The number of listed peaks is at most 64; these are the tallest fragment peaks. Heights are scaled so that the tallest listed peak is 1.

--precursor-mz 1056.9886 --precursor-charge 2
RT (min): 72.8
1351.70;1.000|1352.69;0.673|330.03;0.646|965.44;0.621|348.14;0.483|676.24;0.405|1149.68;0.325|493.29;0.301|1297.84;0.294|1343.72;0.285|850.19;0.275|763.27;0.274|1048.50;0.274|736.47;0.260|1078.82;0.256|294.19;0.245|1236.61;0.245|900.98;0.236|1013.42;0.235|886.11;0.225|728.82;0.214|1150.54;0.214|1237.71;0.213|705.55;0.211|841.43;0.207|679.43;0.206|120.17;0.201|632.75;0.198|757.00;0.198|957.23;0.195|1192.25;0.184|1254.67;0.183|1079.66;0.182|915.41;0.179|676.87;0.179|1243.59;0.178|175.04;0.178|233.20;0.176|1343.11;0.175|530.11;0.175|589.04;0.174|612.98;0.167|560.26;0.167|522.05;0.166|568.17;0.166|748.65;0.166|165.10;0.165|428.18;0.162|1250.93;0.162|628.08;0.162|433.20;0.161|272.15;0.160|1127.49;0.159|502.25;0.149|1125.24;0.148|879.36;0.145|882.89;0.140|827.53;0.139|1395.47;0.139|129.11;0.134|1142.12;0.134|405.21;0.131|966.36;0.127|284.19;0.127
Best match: ISFLGDEDSALDNGGEAQFK
Assignment confidence: high, 99%
Modifications: none
Formula: C91H137N23O35
Calculated mass: 2111.9647 Da
Precursor error: -1.0 ppm
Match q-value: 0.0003
Species: Mus musculus
Order taken from the database: I1-S2, L4-E7, A10-L11, G15-E16, A17-Q18, F19-K20
Interpreted peaks: immonium F (120.17) | y1-H2O (129.11) | y2 (294.19) | b3-H2O (330.03) | b3 (348.14) | y3-NH3 (405.21) | a4 (433.20) | y4 (493.29) | y13++ (676.24) | y6 (679.43) | y7 (736.47) | y8 (850.19) | y18++ (957.23) | y9 (965.44) | y9 iso1 (966.36) | y11 (1149.68) | y11 iso1 (1150.54) | y12 (1236.61) | y12 iso1 (1237.71) | y13 (1351.70) | y13 iso1 (1352.69)

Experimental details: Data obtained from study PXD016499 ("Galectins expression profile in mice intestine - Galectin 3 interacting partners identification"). Taxon: Mus musculus. Sample details: strain: C57BL/6; material: jejunum enterocytes. The proteins had been digested by trypsin. Fragment ions were generated by HCD. Fragment masses are of low resolution, good to about 0.5 m/z.